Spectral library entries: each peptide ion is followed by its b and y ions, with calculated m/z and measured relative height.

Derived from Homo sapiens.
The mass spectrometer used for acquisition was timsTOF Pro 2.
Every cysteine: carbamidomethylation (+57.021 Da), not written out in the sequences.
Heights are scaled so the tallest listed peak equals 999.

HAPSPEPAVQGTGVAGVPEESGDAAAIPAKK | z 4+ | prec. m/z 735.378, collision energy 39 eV
393.188;739 [b4]
394.190;999 [b8²⁺]
443.298;641 [y4]
514.790;562 [y11²⁺]
536.265;759 [b11²⁺]
556.382;677 [y5]
579.312;437 [y12²⁺]
615.299;618 [b13²⁺]
619.283;484 [b6]
627.419;629 [y6]
692.359;712 [y14²⁺]
698.456;311 [y7]
741.894;551 [y15²⁺]
769.493;515 [y8]
770.404;138 [y16²⁺]
787.373;897 [b8]
805.923;551 [y17²⁺]
886.442;409 [b9]
941.541;342 [y10]
963.002;220 [y21²⁺]
1014.500;307 [b10]
1027.032;358 [y22²⁺]
1157.616;83 [y12]
1383.711;138 [y14]

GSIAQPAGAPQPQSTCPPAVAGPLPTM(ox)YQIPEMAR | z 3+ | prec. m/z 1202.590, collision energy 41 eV
457.241;321 [b5]
506.239;592 [y4]
603.292;999 [y5]
625.330;351 [b7]
676.820;538 [y11²⁺]
716.376;315 [y6]
753.389;479 [b9]
781.889;809 [y13²⁺]
810.400;360 [y14²⁺]
845.918;86 [y15²⁺]
895.452;265 [y16²⁺]
978.500;309 [b11]
979.497;443 [y18²⁺]
1007.498;312 [y8]
1028.024;291 [y19²⁺]
1203.612;464 [b13]
1352.634;259 [y11]
1562.771;110 [y13]
1575.265;297 [y30²⁺]

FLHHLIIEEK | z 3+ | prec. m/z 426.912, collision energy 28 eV
261.160;567 [b2]
276.155;999 [y2]
398.219;500 [b3]
405.198;527 [y3]
441.258;415 [y7²⁺]
502.290;581 [b8²⁺]
509.788;408 [y8²⁺]
518.282;619 [y4]
535.278;918 [b4]
566.330;71 [y9²⁺]
631.366;459 [y5]
648.362;380 [b5]
744.450;459 [y6]
874.530;194 [b7]
881.509;387 [y7]

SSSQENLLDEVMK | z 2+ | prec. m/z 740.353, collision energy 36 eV
377.222;311 [y3]
390.162;857 [b4]
506.264;330 [y4]
519.205;903 [b5]
621.291;868 [y5]
633.247;330 [b6]
734.375;411 [y6]
746.332;999 [b7]
847.459;507 [y7]
859.416;380 [b8]
961.502;488 [y8]
974.443;522 [b9]
1090.545;353 [y9]
1202.554;334 [b11]
1305.635;403 [y11]

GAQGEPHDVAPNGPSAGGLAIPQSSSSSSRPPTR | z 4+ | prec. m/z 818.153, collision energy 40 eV
314.146;789 [b4]
373.219;484 [y3]
443.188;999 [b5]
470.272;520 [y4]
687.342;484 [y13²⁺]
743.884;473 [y14²⁺]
779.403;583 [y15²⁺]
792.327;589 [b8]
864.455;710 [y17²⁺]
891.396;452 [b9]
892.422;562 [b20²⁺]
892.966;699 [y18²⁺]
928.485;562 [y19²⁺]
962.433;384 [b10]

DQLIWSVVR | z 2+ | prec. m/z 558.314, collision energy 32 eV
244.093;651 [b2]
357.177;445 [b3]
460.288;453 [y4]
646.367;852 [y5]
759.451;273 [y6]
872.535;999 [y7]
1000.594;395 [y8]

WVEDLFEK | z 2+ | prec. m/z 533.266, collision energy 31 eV
276.155;547 [y2]
286.155;518 [b2]
415.198;229 [b3]
423.224;675 [y3]
536.308;521 [y4]
651.335;465 [y5]
780.377;999 [y6]
879.446;462 [y7]
919.420;432 [b7]